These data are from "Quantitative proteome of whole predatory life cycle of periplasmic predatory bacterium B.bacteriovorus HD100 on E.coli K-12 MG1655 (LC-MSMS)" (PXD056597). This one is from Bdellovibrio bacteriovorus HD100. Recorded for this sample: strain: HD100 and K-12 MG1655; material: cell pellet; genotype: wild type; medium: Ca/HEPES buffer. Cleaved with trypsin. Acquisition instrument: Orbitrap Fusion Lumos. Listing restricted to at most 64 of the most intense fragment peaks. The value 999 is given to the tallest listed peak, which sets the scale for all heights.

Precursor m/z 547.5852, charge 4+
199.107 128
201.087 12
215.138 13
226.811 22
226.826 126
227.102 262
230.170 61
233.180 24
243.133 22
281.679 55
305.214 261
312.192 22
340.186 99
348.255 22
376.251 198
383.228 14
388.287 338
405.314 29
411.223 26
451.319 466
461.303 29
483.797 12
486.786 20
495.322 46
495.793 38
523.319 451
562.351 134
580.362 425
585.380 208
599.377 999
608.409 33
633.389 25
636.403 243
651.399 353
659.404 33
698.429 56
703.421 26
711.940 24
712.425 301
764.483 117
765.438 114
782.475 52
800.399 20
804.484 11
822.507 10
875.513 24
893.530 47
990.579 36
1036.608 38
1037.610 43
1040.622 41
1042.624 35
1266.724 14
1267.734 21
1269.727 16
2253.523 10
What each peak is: y1 = 451.319, y2 = 580.362, y3 = 651.399, y4 = 764.483, y5 = 893.530, y6 = 990.579, y6²⁺ = 495.793, y7²⁺ = 711.940, b1 = 376.251, b2 = 523.319, b3 = 636.403, b4 = 765.438, b5²⁺ = 599.377, b7²⁺ = 712.425, b9²⁺ = 804.484, y2-H2O = 562.351, y2-H2O²⁺ = 281.679, y3-H2O = 633.389, y5-H2O = 875.513, y6-H2O²⁺ = 486.786, b7-H2O²⁺ = 703.421, a1 = 348.255, a2 = 495.322, a3 = 608.409, int PE-CO = 199.107, int AE = 201.087, int IE-CO = 215.138, int PE = 227.102, int IE = 243.133, int PEL = 340.186, int PELA = 411.223, int EK(+304.21)P = 659.404, int FIEK(+304.21) = 822.507, cleaved tag = 305.214
Best hit: (+304.21)-AFIEK(+304.21)PELAEK(+304.21), very high
PTMs: a TMTpro tag on the N-terminus, a TMTpro tag on K5 and a TMTpro tag on K11 | Molecular formula: C83[13C]21H170N16[15N]6O27 | Monoisotopic mass: 2186.3132 Da | Matched intensity: 80% | Bond coverage: 10 of 10 | Taxon: Bdellovibrio bacteriovorus | Neutral mass: 2186.312 Da | Order taken from the database: none